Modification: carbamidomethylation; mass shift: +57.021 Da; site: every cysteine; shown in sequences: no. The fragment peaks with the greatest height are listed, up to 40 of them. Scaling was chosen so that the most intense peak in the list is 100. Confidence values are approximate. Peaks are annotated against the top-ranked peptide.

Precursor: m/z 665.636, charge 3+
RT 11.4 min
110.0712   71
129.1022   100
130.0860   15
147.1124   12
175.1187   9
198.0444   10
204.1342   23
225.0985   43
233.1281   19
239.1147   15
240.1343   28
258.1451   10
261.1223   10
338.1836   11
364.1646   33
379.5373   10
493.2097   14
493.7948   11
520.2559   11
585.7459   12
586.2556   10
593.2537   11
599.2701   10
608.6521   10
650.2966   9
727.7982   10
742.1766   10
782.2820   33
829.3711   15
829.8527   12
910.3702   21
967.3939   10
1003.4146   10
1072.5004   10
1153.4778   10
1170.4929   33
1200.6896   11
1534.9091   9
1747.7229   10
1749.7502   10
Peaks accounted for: 129.10 -> y(1)-H2O; 110.07 -> imm. H; 225.10 -> internal SH; 1170.49 -> y(9); 364.16 -> y(3); 782.28 -> y(6); 240.13 -> internal EK-H2O; 204.13 -> y(2); 910.37 -> y(7); 233.13 -> internal PY-CO; 130.09 -> y(1)-NH3; 829.37 -> y(13)++; 239.11 -> internal HT; 493.21 -> y(4); 147.11 -> y(1); 585.75 -> y(9)++; 338.18 -> b(3); 261.12 -> internal PY; 258.15 -> internal EK; 1153.48 -> y(9)-NH3
Suggested sequence: ISHTEEKPYKCEECGK
Reliability: 0.99
Mods: only the fixed ones | Chemical formula: C83H131N23O30S2 | Calculated monoisotopic mass: 1993.8874 Da | Intensity explained: 72% | Measured neutral mass: 1993.886 Da

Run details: Experimental condition: run type: standard. Peptide fragmentation: HCD. No biological sample was used; the peptides were synthesised.